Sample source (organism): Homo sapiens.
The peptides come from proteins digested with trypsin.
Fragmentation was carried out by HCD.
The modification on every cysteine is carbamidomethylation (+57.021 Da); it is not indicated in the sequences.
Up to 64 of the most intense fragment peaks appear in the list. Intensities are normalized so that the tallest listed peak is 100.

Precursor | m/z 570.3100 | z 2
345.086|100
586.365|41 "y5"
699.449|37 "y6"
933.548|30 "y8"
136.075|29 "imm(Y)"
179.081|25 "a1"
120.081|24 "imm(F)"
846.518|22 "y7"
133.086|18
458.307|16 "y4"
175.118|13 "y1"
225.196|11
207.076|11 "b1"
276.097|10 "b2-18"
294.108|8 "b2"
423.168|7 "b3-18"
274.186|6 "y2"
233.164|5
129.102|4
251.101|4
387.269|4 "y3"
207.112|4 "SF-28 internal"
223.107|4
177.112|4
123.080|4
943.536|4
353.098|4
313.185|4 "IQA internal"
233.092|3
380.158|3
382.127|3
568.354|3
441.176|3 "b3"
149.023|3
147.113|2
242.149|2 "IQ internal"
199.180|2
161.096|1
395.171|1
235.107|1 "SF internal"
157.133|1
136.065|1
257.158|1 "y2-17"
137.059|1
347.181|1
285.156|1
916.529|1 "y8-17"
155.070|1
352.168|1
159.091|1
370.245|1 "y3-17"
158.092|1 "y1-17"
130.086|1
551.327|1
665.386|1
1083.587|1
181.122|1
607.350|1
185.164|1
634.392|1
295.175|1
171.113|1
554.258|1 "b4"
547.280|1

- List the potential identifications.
  1. (carb)-YSFIQALVR, 0.99

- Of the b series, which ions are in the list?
  b1, b2, b3 and b4.

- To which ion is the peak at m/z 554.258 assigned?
  m/z 554.258, ion b4, the first 4 residues (YSFI), charge 1+.

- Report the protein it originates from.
  Nuclear pore complex protein Nup205 (NUP205, Q92621), residues 1993 to 2001.

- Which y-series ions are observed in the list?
  y1, y2, y3, y4, y5, y6, y7 and y8.